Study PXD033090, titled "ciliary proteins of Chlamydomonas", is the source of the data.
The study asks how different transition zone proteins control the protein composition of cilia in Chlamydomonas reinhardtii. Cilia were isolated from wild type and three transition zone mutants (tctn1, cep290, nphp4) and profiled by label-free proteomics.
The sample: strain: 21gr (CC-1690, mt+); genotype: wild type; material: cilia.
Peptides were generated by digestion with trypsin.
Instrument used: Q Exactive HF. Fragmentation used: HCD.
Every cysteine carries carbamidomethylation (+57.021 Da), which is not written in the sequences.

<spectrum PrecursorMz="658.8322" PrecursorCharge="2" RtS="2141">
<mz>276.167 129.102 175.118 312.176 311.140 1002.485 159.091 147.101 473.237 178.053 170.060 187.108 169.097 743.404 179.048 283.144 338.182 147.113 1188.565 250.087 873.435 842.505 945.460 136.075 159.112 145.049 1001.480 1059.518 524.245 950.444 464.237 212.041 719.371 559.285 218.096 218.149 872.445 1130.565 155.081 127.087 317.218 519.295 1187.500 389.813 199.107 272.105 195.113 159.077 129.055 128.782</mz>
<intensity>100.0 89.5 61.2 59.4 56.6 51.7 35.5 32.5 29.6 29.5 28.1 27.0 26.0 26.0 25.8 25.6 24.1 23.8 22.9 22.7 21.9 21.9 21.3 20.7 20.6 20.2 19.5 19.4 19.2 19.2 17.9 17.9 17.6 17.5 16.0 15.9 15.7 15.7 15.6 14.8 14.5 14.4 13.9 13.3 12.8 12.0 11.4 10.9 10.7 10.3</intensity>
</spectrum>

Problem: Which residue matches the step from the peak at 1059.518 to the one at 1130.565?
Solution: The interval measures 71.047 and matches alanine (A), residue mass 71.037.

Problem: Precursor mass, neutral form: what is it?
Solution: 1315.650 Da, found by subtracting 1.00728 from the m/z and multiplying the difference by 2.

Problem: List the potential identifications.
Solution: VSAGGPEAEAMVAK 99%

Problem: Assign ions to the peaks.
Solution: y1-H2O+ = 129.102; y1+ = 147.113; a2+ = 159.112; b2-H2O+ = 169.097; b2+ = 187.108; y2+ = 218.149; y3+ = 317.218; y9-H2O++ = 464.237; y9++ = 473.237; y5+ = 519.295; y7+ = 719.371; y9+ = 945.460; y10+ = 1002.485; y11+ = 1059.518; y12+ = 1130.565